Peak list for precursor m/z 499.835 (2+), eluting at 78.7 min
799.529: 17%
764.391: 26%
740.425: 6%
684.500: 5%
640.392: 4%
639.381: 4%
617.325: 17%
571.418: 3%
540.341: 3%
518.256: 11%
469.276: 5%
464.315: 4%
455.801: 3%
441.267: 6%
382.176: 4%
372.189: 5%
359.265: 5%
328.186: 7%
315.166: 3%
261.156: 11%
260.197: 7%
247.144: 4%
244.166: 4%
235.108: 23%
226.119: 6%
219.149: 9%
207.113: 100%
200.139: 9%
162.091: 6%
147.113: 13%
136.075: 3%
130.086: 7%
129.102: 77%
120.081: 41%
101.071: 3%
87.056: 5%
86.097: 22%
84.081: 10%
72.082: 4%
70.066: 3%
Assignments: 72.082 -> immonium V | 84.081 -> immonium K-NH3 | 86.097 -> immonium L/I | 129.102 -> y1-H2O | 130.086 -> y1-NH3 | 147.113 -> y1 | 200.139 -> b2 | 260.197 -> y2 | 315.166 -> b3 | 328.186 -> int. DIV | 359.265 -> y3 | 455.801 -> y8-NH3^2 | 464.315 -> y8^2 | 571.418 -> y5 | 684.500 -> y6 | 799.529 -> y7
Ranked matches:
- AKDIVIVLK: 0.99
Modified residues: none
Formula: C47H87N11O12
Monoisotopic mass: 997.6536 Da
Backbone bonds with an ion: 7 of 8
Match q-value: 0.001
Precursor neutral mass: 997.655 Da

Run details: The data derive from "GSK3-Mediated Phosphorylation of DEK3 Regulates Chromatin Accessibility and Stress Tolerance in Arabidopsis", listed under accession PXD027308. The analysed material came from Arabidopsis thaliana. Sample conditions: material: seedling nuclei; time: 10 days old; genotype: DEK3 T313A-GFP (phospho-null); treatment: GFP immunoprecipitation; extract: anti-GFP pull-down of cross-linked nuclear extract. Proteins were proteolysed with trypsin. How were the spectra acquired? On Q Exactive, using HCD.